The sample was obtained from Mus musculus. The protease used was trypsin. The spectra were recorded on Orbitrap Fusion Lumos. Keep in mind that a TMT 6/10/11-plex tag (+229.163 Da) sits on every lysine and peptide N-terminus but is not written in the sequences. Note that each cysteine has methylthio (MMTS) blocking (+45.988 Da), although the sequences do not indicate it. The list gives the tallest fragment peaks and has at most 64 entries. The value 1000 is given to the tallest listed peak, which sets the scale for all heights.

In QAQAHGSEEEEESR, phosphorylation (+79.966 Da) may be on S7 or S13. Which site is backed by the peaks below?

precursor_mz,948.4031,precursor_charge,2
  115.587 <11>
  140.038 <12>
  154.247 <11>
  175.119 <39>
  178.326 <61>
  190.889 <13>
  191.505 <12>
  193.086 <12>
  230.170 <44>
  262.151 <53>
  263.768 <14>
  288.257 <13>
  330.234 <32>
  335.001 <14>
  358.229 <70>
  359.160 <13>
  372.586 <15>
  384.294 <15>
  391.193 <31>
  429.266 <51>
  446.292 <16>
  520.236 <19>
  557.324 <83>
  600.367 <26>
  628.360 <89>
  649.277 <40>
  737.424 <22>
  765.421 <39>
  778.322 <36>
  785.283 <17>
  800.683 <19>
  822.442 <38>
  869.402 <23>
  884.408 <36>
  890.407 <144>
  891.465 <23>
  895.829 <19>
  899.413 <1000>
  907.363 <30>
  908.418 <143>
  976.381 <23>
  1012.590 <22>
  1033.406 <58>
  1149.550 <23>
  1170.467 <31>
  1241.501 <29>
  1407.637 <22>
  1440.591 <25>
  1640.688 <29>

Modification site S7, peptide QAQAHGS[+79.9663]EEEEESR. A fit to y2 at 262.151, y5 at 649.277 and y6 at 778.322 is obtained with S7 and not with S13.

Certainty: confident, 99%
Labelled peaks:
  175.119 y1
  262.151 y2
  391.193 y3
  520.236 y4
  649.277 y5
  778.322 y6
  907.363 y7
  358.229 b1
  429.266 b2
  557.324 b3
  628.360 b4
  765.421 b5
  822.442 b6
  976.381 y8-H3PO4
  1033.406 y9-H3PO4
  1170.467 y10-H3PO4
  1241.501 y11-H3PO4
  1440.591 y13-H3PO4
  891.465 b7-H3PO4
  1149.550 b9-H3PO4
  1407.637 b11-H3PO4
  330.234 a1
  600.367 a4
  737.424 a5
  899.413 p-H3PO4^2
  230.170 cleaved tag